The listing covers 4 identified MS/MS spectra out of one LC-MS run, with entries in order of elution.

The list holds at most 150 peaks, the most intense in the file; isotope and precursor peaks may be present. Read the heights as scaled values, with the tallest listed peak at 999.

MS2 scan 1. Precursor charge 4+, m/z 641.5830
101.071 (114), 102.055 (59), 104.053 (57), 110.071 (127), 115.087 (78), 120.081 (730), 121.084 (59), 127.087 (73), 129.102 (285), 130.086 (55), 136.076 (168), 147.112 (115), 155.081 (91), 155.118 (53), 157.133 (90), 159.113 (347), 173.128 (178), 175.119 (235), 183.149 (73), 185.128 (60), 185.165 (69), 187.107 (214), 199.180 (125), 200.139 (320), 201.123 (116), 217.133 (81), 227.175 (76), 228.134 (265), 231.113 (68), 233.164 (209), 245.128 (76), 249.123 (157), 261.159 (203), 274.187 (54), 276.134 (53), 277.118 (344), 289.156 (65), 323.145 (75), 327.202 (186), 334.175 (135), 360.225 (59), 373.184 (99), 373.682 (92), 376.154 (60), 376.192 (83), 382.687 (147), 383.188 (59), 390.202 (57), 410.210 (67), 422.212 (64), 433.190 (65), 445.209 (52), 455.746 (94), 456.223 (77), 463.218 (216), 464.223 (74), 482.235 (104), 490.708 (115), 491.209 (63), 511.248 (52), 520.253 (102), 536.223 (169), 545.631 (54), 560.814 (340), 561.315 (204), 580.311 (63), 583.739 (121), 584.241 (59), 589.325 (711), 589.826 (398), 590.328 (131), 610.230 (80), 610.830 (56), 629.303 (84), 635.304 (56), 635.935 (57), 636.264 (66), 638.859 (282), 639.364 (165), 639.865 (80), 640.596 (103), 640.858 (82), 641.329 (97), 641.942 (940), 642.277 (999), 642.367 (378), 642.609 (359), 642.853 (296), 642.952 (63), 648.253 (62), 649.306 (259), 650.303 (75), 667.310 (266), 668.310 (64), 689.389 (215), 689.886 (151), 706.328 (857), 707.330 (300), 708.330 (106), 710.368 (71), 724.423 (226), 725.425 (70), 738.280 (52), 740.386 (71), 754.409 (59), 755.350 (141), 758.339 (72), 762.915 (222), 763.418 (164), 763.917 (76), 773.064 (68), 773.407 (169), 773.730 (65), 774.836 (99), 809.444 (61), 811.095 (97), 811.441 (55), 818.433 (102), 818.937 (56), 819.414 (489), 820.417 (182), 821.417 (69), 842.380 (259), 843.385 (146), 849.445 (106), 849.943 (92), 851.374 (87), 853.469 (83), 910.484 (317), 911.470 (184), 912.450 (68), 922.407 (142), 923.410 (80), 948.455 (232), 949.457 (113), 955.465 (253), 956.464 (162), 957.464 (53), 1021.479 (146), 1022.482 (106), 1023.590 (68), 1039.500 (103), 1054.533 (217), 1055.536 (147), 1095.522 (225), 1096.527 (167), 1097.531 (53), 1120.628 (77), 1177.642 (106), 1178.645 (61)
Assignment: GQHVTGSPFQFTVGPLGEGGAHKVR
Conf.: firm, 99%
Runners-up: nothing close
Annotation:
* 120.08 = immonium F
* 589.33 = y12^2
* 589.83 = y12^2 M+1
* 560.81 = y11^2
* 910.48 = y9
* 638.86 = y13^2
* 667.31 = b7
* 649.31 = b7-18
* 175.12 = y1
* 724.42 = y7
* 762.92 = y15^2
* 689.39 = y14^2
* 561.32 = y11^2 M+1
* 639.36 = y13^2 M+1
* 763.42 = y15^2 M+1
* 689.89 = y14^2 M+1
* 382.69 = b8^2
* 1021.48 = b10-18
* 590.33 = y12^2 M+2
* 110.07 = immonium H
* 101.07 = immonium Q
* 1177.64 = y12
* 1022.48 = b10-18 M+1
* 1039.50 = b10
* 818.43 = y16-17^2
* 520.25 = b10^2
* 373.18 = internal PFQ
* 455.75 = y9^2
* 853.47 = y8
* 639.87 = y13^2 M+2
* 1120.63 = y11
* 456.22 = b9^2
* 763.92 = y15^2 M+2
* 323.15 = b3
* 650.30 = b7-18 M+1
* 725.43 = y7 M+1
* 668.31 = b7 M+1
* 422.21 = b4
* 580.31 = y12-18^2
* 1178.65 = y12 M+1
* 383.19 = b8^2 M+1
* 102.06 = immonium E
* 121.08 = immonium F M+1
* 754.41 = y15-17^2
* 635.30 = b12-18^2
* 818.94 = y16-17^2 M+1
* 274.19 = y2
* 511.25 = b10-18^2

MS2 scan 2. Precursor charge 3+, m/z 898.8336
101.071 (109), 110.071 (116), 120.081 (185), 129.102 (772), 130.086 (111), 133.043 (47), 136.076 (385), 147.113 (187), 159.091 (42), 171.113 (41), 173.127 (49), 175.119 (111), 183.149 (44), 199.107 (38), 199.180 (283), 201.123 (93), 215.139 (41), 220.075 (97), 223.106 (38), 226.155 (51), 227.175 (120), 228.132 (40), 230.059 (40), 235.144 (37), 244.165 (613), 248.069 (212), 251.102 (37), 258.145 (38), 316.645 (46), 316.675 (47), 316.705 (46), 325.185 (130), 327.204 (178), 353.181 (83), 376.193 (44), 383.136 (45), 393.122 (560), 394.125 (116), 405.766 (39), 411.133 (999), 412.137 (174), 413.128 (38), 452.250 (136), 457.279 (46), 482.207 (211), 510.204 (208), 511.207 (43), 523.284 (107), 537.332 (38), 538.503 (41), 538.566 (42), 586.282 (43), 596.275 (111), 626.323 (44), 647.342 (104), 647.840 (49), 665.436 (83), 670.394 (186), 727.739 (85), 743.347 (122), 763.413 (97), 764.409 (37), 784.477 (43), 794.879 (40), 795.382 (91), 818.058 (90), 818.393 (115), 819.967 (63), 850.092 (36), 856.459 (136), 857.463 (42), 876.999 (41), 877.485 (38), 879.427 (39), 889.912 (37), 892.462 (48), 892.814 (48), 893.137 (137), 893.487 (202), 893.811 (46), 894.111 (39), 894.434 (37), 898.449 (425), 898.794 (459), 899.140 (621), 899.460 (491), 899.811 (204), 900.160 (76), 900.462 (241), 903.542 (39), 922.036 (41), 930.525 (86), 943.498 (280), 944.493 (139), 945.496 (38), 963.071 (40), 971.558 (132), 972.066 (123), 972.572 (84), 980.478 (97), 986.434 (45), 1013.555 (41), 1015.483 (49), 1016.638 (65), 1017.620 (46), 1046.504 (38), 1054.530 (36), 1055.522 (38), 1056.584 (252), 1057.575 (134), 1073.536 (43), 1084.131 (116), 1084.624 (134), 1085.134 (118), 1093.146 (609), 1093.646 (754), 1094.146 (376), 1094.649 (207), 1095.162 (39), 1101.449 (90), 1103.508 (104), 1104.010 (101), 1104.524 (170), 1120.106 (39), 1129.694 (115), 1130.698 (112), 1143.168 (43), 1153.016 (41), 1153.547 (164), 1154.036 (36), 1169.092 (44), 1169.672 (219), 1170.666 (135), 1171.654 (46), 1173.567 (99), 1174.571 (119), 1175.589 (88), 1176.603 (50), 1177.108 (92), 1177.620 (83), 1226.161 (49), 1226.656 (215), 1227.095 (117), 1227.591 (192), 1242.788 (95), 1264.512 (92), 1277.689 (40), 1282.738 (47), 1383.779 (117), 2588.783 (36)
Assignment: C(cam)SYVPTKPIKHTIIISWGGVNVPK
Conf.: firm, 99%
Runners-up: nothing close
Annotation:
* 411.13 = b3
* 129.10 = y1-18
* 1093.65 = y20^2 M+1
* 244.17 = y2
* 1093.15 = y20^2
* 393.12 = b3-18
* 136.08 = immonium Y
* 1094.15 = y20^2 M+2
* 199.18 = internal II-28
* 943.50 = y9
* 1056.58 = y10
* 1169.67 = y11
* 248.07 = b2
* 482.21 = a4
* 510.20 = b4
* 1094.65 = y20^2 M+3
* 147.11 = y1
* 670.39 = y7
* 327.20 = internal PTK
* 412.14 = b3 M+1
* 944.49 = y9 M+1
* 856.46 = y8
* 1170.67 = y11 M+1
* 1084.62 = y20-18^2 M+1
* 227.18 = internal II
* 1085.13 = y20-18^2 M+2
* 394.13 = b3-18 M+1
* 1084.13 = y20-18^2
* 110.07 = immonium H
* 130.09 = y1-17
* 647.34 = b11-18^2
* 220.08 = a2
* 763.41 = b13^2
* 201.12 = internal IS
* 665.44 = internal PTKPIK
* 226.16 = y2-18
* 1226.16 = b22^2
* 647.84 = b11-18^2 M+1
* 173.13 = internal IS-28
* 133.04 = a1
* 1282.74 = y12
* 457.28 = y4
* 383.14 = a3
* 511.21 = b4 M+1
* 159.09 = immonium W
* 857.46 = y8 M+1
* 171.11 = internal PT-28
* 215.14 = internal TI
* 230.06 = b2-18
* 199.11 = internal PT
* 945.50 = y9 M+2
* 223.11 = internal SY-28
* 251.10 = internal SY

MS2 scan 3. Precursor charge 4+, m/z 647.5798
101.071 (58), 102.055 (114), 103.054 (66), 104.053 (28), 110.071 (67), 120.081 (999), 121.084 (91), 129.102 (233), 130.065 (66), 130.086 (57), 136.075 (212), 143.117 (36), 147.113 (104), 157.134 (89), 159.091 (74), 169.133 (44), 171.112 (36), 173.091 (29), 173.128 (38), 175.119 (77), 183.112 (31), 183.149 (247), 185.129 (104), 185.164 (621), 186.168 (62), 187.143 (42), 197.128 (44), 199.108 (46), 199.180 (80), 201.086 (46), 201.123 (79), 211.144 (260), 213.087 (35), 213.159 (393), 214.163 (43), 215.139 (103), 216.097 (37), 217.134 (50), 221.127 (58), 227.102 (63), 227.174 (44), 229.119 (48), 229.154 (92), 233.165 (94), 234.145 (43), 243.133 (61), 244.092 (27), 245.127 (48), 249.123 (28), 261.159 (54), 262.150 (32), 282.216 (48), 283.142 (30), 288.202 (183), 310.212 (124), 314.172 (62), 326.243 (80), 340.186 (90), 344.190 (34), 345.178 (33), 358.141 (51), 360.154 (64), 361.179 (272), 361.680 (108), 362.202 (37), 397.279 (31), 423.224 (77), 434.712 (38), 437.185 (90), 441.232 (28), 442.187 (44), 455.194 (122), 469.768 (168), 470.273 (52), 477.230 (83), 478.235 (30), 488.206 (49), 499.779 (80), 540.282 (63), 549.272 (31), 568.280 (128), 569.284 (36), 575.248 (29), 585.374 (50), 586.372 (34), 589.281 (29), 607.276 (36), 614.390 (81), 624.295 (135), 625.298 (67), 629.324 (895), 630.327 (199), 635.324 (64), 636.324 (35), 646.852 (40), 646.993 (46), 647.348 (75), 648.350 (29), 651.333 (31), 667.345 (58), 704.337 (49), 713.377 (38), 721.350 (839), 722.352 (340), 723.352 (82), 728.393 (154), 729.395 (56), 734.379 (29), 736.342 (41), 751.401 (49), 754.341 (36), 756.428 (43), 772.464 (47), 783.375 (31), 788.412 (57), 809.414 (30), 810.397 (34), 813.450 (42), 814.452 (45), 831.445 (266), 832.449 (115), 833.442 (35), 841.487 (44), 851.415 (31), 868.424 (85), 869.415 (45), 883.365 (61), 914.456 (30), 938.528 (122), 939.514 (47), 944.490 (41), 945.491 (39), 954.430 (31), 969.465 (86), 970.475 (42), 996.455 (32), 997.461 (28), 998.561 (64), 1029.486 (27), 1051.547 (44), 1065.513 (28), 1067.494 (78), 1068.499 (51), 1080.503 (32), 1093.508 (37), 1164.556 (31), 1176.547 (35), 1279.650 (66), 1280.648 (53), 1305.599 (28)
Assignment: VILAEFDYKAEPLETFPFDQSK
Conf.: firm, 99%
Runners-up: nothing close
Annotation:
* 120.08 = immonium F
* 721.35 = y6
* 185.16 = a2
* 213.16 = b2
* 722.35 = y6 M+1
* 361.18 = y6^2
* 129.10 = y1-18
* 136.08 = immonium Y
* 624.30 = y5
* 102.06 = immonium E
* 361.68 = y6^2 M+1
* 147.11 = y1
* 121.08 = immonium F M+1
* 340.19 = internal EPL
* 969.47 = y8
* 868.42 = y7
* 477.23 = y4
* 723.35 = y6 M+2
* 326.24 = b3
* 625.30 = y5 M+1
* 1279.65 = b11
* 360.15 = internal PFD
* 186.17 = a2 M+1
* 314.17 = internal LAE
* 101.07 = immonium Q
* 130.09 = y1-17
* 788.41 = b7
* 1280.65 = b11 M+1
* 234.15 = y2
* 214.16 = b2 M+1
* 970.48 = y8 M+1
* 434.71 = y7^2
* 362.20 = y3
* 607.28 = y5-17
* 344.19 = y3-18
* 810.40 = y14-17^2
* 345.18 = y3-17
* 1080.50 = y9-18
* 397.28 = b4
* 478.24 = y4 M+1
* 173.09 = y3-17^2
* 575.25 = internal PFDQS
* 441.23 = internal PLET

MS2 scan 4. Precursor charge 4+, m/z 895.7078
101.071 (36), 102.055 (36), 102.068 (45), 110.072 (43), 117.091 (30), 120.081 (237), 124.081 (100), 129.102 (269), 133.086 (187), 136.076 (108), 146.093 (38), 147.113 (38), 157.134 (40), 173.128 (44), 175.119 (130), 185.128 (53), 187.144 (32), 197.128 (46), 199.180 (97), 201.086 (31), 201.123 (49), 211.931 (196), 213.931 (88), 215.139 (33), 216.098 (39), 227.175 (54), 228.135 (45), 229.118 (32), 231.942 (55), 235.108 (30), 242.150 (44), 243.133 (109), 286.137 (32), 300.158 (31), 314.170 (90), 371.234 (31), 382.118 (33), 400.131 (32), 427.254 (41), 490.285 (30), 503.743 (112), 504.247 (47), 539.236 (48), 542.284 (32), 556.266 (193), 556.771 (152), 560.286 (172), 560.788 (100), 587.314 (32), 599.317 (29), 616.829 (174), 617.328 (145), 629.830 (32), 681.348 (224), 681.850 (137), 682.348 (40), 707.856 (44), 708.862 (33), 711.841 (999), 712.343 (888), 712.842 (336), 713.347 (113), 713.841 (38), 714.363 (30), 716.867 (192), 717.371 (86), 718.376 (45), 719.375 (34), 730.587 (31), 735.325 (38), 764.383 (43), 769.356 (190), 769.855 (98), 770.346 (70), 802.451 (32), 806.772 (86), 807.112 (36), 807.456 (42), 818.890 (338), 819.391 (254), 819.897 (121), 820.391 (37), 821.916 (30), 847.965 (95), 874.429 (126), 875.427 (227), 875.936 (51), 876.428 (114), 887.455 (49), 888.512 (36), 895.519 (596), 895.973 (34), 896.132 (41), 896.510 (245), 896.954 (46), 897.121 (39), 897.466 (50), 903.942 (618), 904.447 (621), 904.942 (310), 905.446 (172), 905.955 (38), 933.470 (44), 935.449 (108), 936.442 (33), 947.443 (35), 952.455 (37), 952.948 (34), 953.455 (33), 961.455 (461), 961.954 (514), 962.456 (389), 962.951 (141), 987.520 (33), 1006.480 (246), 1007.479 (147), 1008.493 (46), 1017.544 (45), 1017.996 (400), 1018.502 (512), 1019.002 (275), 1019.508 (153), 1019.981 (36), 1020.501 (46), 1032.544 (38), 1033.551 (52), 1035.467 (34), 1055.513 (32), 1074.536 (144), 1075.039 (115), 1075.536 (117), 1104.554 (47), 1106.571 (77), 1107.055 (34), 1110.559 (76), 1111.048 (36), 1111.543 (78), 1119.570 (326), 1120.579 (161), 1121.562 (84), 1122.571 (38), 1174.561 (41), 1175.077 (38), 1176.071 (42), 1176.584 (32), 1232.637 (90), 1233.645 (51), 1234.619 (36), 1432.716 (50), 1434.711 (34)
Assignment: KFESQDTVALLEAILDGIVDPVDSTLRDFC(cam)GR
Conf.: firm, 99%
Runners-up: nothing close
Annotation:
* 711.84 = y12^2
* 712.34 = y12^2 M+1
* 904.45 = y16^2 M+1
* 903.94 = y16^2
* 961.95 = y17^2 M+1
* 1018.50 = y18^2 M+1
* 961.46 = y17^2
* 1018.00 = y18^2
* 962.46 = y17^2 M+2
* 818.89 = y14^2
* 712.84 = y12^2 M+2
* 1119.57 = b10
* 904.94 = y16^2 M+2
* 1019.00 = y18^2 M+2
* 819.39 = y14^2 M+1
* 1006.48 = b9
* 120.08 = immonium F
* 875.43 = y15^2
* 681.35 = b12^2
* 556.27 = y9^2
* 716.87 = b13^2
* 769.36 = y13^2
* 616.83 = b11^2
* 560.29 = b10^2
* 905.45 = y16^2 M+3
* 1120.58 = b10 M+1
* 1019.51 = y18^2 M+3
* 556.77 = y9^2 M+1
* 1007.48 = b9 M+1
* 617.33 = b11^2 M+1
* 1074.54 = y19^2
* 962.95 = y17^2 M+3
* 681.85 = b12^2 M+1
* 175.12 = y1
* 819.90 = y14^2 M+2
* 1075.54 = y19^2 M+2
* 1075.04 = y19^2 M+1
* 713.35 = y12^2 M+3
* 503.74 = b9^2
* 243.13 = internal LE
* 935.45 = b8
* 560.79 = b10^2 M+1
* 769.86 = y13^2 M+1
* 199.18 = internal LL-28
* 314.17 = internal LEA
* 1232.64 = b11
* 717.37 = b13^2 M+1
* 1111.54 = y9
* 227.18 = internal LL
* 185.13 = internal AL
* 1233.65 = b11 M+1
* 875.94 = y15^2 M+1
* 1432.72 = b13
* 887.46 = b16^2
* 201.12 = internal TV
* 539.24 = y4
* 504.25 = b9^2 M+1
* 197.13 = internal PV
* 173.13 = internal TV-28
* 707.86 = b13-18^2
* 427.25 = internal ALLE
* 1174.56 = y21^2
* 682.35 = b12^2 M+2
* 157.13 = internal AL-28
* 216.10 = internal SQ
* 735.33 = b6
* 952.46 = y17-18^2
* 102.06 = immonium E
* 101.07 = immonium Q
* 215.14 = internal TL
* 229.12 = internal LD
* 187.14 = internal TL-28
* 286.14 = internal LDG
* 201.09 = internal EA

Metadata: The sample is from Homo sapiens. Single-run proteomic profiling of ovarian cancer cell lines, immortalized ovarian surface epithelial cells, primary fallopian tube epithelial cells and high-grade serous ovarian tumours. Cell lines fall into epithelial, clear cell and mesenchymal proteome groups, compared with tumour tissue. Recorded for this sample: material: cell line; strain: OVCA433. The sample was digested using trypsin. Precursor fragmentation: HCD.